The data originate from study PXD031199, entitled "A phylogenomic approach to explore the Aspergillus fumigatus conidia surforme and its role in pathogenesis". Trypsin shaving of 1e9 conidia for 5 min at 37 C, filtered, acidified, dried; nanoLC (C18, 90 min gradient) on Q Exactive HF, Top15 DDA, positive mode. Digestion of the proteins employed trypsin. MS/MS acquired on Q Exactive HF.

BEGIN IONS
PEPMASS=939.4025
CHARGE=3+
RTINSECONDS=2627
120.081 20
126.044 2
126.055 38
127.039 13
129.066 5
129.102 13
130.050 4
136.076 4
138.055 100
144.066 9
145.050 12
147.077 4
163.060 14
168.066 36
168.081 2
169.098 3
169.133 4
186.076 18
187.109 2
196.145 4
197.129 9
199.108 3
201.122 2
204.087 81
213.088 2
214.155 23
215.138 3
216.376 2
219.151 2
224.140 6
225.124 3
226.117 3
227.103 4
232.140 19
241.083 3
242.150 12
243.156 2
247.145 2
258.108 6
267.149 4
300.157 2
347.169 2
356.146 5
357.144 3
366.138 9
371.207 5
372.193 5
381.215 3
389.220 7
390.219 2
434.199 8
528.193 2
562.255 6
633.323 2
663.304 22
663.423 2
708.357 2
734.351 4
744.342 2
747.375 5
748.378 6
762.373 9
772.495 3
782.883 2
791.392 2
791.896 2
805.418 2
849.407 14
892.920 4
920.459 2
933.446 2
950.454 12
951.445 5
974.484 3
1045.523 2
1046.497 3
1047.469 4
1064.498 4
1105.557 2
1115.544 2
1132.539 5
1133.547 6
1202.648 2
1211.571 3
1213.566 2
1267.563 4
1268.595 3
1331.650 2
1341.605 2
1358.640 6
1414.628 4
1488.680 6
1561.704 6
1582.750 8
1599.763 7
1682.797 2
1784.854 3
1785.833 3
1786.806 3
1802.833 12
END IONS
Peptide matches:
1. QIFFN[+1216.4229]TSVTQSDGR, probability 90%
Modifications: an N-glycan of composition HexNAc2Hex5 on N5; Cleavages seen: 11 of 13; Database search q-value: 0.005; Order not fixed by the main ion series: Q1-I2, G13-R14
Annotation:
232.140: y2
347.169: y3
434.199: y4
562.255: y5
663.304: y6
762.373: y7
849.407: y8
950.454: y9
1064.498: y10
1211.571: y11
1358.640: y12
242.150: b2
389.220: b3
1046.497: y10-H2O
1047.469: y10-NH3
1341.605: y12-NH3
224.140: b2-H2O
225.124: b2-NH3
371.207: b3-H2O
372.193: b3-NH3
734.351: b6-NH3
920.459: b8-NH3
214.155: a2
138.055: oxonium HexNAc fragment
144.066: oxonium HexNAc fragment
168.066: oxonium HexNAc-2H2O
186.076: oxonium HexNAc-H2O
204.087: oxonium HexNAc
366.138: oxonium HexHexNAc
528.193: oxonium Hex2HexNAc
1599.763: Y0
1802.833: Y1
169.098: internal-SV-H2O
187.109: internal-SV
201.122: internal-VT
120.081: F immonium